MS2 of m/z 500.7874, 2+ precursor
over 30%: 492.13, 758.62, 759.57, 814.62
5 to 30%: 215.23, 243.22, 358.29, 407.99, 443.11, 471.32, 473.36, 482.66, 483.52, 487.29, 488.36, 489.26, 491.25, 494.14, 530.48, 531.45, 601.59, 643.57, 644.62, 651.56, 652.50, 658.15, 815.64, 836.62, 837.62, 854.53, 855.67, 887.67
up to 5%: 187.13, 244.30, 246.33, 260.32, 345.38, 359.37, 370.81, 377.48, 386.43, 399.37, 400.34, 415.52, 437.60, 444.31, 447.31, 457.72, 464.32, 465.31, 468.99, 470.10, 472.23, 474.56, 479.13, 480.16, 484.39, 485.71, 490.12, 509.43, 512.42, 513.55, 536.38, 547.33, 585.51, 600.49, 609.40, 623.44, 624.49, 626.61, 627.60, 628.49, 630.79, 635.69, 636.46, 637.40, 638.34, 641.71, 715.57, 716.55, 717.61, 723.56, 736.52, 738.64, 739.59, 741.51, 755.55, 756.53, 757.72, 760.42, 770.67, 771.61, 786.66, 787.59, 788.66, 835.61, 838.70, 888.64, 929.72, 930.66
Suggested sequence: LEDLGNLVK
Probability: 99%
Elemental formula: C44H77N11O15
Calculated monoisotopic mass: 999.5601 Da
Intensity explained: 52%
Backbone bonds with an ion: 7 of 8
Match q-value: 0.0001
Measured neutral mass: 999.560 Da
Matched peaks: a2 (215.23), b2 (243.22), b3 (358.29), y3 (359.37), b4 (471.32), b4 isotope (472.23), y4 (473.36), p-H2O^2 (492.13), y5 (530.48), y5 isotope (531.45), b6-H2O (624.49), y6 (643.57), y6 isotope (644.62), y7-NH3 (741.51), y7 (758.62), y7 isotope (759.57), b8-H2O (836.62), b8 (854.53), b8 isotope (855.67), y8 (887.67), y8 isotope (888.64)

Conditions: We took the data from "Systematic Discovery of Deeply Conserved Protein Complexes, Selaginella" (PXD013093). organism=Selaginella moellendorffii. Experimental condition: run type: fraction series; material: green tissue; extract: native protein extract, size exclusion chromatography; fraction: SEC fraction 20. The enzyme used for digestion was trypsin. Instrument for these spectra: Orbitrap Fusion Lumos. Fragment masses are of low resolution, good to about 0.5 m/z.